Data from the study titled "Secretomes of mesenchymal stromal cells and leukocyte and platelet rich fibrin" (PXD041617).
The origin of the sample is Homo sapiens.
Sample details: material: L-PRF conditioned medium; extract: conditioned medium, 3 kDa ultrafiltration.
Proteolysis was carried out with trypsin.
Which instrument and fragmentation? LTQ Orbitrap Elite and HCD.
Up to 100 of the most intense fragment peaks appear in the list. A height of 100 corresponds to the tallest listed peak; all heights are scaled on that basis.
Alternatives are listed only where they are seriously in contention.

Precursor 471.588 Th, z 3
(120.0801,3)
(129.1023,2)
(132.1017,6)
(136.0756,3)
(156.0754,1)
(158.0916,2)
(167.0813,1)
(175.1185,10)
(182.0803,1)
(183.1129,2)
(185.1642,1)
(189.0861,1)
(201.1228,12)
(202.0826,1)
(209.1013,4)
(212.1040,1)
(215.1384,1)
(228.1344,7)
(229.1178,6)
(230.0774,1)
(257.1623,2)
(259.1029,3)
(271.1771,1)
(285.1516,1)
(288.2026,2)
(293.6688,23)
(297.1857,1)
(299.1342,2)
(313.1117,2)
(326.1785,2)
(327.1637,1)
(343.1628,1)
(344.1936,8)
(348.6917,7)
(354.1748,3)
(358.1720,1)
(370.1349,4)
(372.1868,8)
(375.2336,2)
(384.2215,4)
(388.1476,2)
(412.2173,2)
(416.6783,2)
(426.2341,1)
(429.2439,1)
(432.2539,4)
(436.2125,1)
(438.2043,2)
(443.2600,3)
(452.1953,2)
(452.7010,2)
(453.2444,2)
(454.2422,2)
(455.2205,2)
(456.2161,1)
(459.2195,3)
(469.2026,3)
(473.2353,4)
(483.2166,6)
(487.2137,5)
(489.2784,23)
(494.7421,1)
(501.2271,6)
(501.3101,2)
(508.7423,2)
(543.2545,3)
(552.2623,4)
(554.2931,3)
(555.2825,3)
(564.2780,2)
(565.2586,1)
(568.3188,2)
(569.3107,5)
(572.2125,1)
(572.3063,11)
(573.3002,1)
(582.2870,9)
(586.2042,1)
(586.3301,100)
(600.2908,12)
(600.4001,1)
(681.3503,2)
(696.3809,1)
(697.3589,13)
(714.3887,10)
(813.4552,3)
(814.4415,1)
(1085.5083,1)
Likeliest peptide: VESGGGLVQPGGSLR, almost certain
Chemical formula: C59H101N19O21
Calculated monoisotopic mass: 1411.7419 Da
Precursor neutral mass: 1411.742 Da
Specificity: one end was not made by the enzyme
Residues the ladder does not order: V1-E2, S3-G6
Fragment matches: 158.0916 [y1-NH3] | 175.1185 [y1] | 201.1228 [a2] | 202.0826 [internal SGG] | 212.1040 [internal PGG] | 228.1344 [internal VQ] | 229.1178 [b2] | 259.1029 [internal SGGG] | 271.1771 [y2-NH3] | 285.1516 [y6-NH3++] | 288.2026 [y2] | 293.6688 [y6++] | 299.1342 [internal PGGS] | 348.6917 [y7-H2O++] | 375.2336 [y3] | 412.2173 [internal PGGSL] | 432.2539 [y4] | 459.2195 [a6] | 469.2026 [b6-H2O] | 487.2137 [b6] | 489.2784 [y5] | 568.3188 [y6-H2O] | 582.2870 [b7-H2O] | 586.3301 [y6] | 681.3503 [b8-H2O] | 696.3809 [y7-H2O] | 697.3589 [y7-NH3] | 714.3887 [y7] | 813.4552 [y8]